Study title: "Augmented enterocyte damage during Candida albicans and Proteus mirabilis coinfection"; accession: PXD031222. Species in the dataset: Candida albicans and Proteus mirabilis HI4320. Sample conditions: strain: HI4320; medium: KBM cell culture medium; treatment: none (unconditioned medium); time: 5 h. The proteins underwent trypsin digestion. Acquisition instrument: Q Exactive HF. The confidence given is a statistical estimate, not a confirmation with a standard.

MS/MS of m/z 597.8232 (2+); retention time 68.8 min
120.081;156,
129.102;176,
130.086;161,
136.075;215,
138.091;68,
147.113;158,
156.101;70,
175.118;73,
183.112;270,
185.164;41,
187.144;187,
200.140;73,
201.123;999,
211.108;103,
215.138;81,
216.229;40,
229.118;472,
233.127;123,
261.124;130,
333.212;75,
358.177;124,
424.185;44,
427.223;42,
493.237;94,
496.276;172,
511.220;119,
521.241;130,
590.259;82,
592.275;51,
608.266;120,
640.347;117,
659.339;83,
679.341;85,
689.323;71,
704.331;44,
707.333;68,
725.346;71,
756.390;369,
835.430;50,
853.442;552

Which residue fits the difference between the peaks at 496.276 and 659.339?
A residue mass of 163.063, that of tyrosine (Y), matches the observed gap of 163.063.

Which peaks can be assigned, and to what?
147.113: y1 +K; 333.212: y3 +SV; 496.276: y4 +Y; 659.339: y5 +Y; 756.390: y6 +P; 853.442: y7 +P; 427.223: y7²⁺; 229.118: b2 +EV; 129.102: y1-H2O; 130.086: y1-NH3; 835.430: y7-H2O; 211.108: b2-H2O; 201.123: a2; 233.127: internal PY-CO; 261.124: internal PY; 358.177: internal PPY; 424.185: internal PYY; 511.220: internal PYYS; 521.241: internal PPYY; 608.266: internal PPYYS; 707.333: internal PPYYSV; 136.075: immonium Y

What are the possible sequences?
EVIPPYYSVK
Probability correct: 0.99